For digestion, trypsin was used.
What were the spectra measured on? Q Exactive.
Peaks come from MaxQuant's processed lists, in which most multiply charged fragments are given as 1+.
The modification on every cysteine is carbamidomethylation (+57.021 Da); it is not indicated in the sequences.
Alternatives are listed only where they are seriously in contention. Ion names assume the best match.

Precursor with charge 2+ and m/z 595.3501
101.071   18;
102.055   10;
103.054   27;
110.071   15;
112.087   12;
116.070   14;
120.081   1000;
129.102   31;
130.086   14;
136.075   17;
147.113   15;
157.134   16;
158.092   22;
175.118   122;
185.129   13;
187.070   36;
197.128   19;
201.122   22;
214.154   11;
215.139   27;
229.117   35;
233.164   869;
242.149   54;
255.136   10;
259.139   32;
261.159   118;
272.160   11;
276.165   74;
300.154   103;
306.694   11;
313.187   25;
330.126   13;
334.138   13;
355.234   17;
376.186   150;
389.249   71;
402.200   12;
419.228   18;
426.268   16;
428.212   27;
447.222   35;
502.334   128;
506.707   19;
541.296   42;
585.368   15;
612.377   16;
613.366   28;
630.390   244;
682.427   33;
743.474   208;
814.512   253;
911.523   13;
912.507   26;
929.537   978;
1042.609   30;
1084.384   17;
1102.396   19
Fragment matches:
120.08  imm F
929.54  y8
233.16  a2
814.51  y7
630.39  y5
743.47  y6
376.19  b3
502.33  y4
175.12  y1
261.16  b2
300.15  int(IDA)
276.17  y2
389.25  y3
242.15  int(LQ)
187.07  int(DA)
229.12  int(ID)
447.22  b4
259.14  y2-NH3
613.37  y5-NH3
428.21  int(DALQ)
215.14  int(IT)
912.51  y8-NH3
313.19  int(ALQ)
158.09  y1-NH3
201.12  int(ID-CO)
197.13  int(IT-H2O)
419.23  a4
101.07  imm Q
355.23  int(LQL)
426.27  int(ALQL)
157.13  int(AL-CO)
612.38  y5-H2O
911.52  y8-H2O
185.13  int(AL)
112.09  imm R-NH3
214.15  int(LQ-CO)
306.69  y5-H2O 2+
Proposed peptides:
  FIDALQLITR, very strong, 99%
Modified residues: none
Molecular formula: C55H92N14O15
Error: -0.8 ppm
Matched intensity: 93%
Backbone bonds with an ion: 8 of 9
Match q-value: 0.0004
Observed mass: 1188.686 Da
Order taken from the database: F1-I2